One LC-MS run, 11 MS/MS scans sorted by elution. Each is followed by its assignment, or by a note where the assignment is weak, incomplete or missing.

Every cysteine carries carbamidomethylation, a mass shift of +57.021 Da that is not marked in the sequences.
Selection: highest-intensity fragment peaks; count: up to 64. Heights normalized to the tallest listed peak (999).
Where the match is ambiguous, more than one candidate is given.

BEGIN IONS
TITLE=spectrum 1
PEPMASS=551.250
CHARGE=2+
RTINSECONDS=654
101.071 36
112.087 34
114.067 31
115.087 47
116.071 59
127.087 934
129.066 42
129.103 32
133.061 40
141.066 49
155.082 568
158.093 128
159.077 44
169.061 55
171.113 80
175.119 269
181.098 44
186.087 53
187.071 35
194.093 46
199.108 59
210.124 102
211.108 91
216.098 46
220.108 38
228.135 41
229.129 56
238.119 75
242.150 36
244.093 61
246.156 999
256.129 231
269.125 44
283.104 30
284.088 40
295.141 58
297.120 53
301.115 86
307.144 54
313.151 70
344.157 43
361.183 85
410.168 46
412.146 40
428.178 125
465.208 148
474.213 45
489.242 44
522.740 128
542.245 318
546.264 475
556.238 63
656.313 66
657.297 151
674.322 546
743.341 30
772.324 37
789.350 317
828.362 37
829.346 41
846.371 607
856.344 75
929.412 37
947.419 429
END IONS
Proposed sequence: unassigned
Measured neutral mass: 1100.485 Da

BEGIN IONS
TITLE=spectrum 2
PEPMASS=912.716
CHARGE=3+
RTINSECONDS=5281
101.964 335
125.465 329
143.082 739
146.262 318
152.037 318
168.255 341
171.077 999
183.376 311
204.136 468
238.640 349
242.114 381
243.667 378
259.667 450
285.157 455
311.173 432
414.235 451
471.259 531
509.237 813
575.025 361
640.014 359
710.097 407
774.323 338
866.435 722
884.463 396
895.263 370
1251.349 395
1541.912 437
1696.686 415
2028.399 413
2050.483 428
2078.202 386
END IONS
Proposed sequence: unidentified
Measured neutral mass: 2735.126 Da

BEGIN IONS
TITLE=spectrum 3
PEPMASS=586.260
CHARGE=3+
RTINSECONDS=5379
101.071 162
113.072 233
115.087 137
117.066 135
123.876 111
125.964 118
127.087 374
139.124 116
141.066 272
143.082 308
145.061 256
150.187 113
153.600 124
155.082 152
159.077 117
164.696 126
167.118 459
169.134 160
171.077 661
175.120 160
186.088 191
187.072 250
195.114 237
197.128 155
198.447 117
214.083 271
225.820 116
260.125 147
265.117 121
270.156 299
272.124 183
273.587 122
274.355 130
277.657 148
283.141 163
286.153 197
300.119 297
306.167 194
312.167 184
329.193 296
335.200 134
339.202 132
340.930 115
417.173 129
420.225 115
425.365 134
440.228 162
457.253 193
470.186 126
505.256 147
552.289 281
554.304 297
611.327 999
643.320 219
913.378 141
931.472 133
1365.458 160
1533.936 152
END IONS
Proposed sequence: no reliable match
Measured neutral mass: 1755.758 Da

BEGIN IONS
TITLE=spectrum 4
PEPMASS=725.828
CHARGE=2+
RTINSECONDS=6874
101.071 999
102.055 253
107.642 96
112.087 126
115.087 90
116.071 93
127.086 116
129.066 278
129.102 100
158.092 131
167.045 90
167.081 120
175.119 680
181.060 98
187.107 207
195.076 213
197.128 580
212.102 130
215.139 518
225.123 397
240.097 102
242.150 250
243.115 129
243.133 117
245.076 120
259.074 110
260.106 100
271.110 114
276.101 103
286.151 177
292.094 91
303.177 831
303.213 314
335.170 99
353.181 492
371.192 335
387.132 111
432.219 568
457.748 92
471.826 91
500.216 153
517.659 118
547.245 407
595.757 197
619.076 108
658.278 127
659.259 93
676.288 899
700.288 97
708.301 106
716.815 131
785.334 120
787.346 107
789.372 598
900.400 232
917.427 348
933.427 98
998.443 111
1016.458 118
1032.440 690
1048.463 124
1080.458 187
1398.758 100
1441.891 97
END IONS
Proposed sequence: unassigned
Measured neutral mass: 1449.641 Da

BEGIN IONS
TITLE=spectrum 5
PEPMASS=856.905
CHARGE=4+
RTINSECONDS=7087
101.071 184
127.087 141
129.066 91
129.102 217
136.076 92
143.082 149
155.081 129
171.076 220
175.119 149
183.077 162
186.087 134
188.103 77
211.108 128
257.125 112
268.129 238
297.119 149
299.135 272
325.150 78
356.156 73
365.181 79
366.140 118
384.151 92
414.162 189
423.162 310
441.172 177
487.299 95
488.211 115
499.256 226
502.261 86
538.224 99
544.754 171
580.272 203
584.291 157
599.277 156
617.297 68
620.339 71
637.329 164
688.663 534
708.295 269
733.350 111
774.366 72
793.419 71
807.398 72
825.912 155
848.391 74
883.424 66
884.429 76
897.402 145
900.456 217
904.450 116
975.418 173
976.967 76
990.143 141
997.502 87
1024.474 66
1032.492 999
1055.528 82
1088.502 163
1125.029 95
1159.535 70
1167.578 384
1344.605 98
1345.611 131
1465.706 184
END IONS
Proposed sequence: not identified
Measured neutral mass: 3423.591 Da

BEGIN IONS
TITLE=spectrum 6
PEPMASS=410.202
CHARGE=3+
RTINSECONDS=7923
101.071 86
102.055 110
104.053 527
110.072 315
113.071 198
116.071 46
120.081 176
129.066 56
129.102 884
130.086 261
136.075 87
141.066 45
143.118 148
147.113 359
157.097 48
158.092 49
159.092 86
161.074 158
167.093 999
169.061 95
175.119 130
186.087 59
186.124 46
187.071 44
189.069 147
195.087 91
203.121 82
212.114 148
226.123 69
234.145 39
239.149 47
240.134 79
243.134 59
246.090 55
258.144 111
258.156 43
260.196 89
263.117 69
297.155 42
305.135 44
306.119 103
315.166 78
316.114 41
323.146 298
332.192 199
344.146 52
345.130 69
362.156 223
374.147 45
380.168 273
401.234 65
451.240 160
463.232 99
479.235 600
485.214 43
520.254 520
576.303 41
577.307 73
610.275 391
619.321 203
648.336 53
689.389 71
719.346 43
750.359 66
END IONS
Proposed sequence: no reliable match
Measured neutral mass: 1227.584 Da

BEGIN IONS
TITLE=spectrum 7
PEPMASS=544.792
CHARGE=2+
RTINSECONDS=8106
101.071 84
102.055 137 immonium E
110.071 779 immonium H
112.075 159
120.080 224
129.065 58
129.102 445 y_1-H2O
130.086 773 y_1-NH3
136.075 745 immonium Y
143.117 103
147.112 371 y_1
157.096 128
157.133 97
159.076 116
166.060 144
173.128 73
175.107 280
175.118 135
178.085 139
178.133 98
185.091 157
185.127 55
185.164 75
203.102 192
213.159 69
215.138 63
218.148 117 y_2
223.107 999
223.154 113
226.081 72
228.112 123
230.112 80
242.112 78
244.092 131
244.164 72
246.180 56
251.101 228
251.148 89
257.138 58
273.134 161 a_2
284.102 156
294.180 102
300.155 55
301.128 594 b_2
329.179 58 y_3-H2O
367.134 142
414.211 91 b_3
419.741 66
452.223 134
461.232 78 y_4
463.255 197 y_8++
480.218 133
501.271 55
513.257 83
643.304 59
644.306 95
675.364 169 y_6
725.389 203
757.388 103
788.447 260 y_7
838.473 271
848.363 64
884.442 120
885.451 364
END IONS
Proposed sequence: YHITINEAK (high, 90%)
Explained intensity: 42%
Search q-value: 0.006
Measured neutral mass: 1087.569 Da

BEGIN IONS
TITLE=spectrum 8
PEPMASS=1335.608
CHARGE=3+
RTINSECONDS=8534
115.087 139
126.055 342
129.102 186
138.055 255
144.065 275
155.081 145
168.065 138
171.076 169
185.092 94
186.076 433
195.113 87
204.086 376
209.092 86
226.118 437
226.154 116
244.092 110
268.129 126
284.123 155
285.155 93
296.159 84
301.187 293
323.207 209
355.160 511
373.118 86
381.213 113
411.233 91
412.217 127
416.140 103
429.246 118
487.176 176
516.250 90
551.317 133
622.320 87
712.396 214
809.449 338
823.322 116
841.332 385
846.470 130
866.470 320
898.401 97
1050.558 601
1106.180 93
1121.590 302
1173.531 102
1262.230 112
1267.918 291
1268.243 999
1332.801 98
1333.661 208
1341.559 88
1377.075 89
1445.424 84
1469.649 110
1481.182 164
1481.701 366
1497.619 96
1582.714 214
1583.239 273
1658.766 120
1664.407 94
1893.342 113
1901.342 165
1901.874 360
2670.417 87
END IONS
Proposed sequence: not identified
Measured neutral mass: 4003.802 Da

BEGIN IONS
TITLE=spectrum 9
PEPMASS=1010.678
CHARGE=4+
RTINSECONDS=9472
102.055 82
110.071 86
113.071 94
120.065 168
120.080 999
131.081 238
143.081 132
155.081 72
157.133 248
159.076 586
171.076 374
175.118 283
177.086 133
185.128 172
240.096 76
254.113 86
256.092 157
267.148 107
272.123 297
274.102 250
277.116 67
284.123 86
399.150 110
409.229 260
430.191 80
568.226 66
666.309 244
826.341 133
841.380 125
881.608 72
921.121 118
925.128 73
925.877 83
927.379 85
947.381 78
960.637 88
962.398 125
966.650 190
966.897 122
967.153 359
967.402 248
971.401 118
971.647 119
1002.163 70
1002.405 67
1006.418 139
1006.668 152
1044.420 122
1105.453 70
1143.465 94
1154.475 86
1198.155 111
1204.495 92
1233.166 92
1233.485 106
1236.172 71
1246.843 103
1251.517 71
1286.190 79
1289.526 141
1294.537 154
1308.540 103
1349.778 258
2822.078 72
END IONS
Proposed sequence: none found
Measured neutral mass: 4038.683 Da

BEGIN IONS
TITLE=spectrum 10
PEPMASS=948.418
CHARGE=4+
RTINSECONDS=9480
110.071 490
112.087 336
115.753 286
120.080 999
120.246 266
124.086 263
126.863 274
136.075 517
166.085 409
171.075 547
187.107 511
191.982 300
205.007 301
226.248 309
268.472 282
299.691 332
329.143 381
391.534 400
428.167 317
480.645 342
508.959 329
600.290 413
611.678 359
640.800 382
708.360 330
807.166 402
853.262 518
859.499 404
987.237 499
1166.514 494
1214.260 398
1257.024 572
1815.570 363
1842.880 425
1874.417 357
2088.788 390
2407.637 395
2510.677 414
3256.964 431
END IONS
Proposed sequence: unassigned
Measured neutral mass: 3789.643 Da

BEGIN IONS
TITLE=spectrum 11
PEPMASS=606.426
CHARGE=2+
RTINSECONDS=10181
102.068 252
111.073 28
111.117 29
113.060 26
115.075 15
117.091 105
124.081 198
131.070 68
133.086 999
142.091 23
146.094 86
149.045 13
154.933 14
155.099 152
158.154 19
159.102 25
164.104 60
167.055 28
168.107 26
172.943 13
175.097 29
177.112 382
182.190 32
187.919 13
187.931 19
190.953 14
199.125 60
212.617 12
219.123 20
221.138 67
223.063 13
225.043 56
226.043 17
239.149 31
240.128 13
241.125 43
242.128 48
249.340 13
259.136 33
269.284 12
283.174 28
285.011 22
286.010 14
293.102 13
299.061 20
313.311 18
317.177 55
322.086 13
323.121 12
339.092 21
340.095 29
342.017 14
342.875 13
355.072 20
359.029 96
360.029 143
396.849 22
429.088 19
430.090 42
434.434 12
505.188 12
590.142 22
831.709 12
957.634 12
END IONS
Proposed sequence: unknown
Measured neutral mass: 1210.837 Da

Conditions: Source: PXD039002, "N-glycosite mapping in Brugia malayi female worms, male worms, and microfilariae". Species of origin: Brugia malayi. Recorded for this sample: material: whole worms; time: adult male; treatment: PNGase F deglycosylation in 18O water; extract: total tryptic peptides (no enrichment). Digest: trypsin. Data acquired on Q Exactive.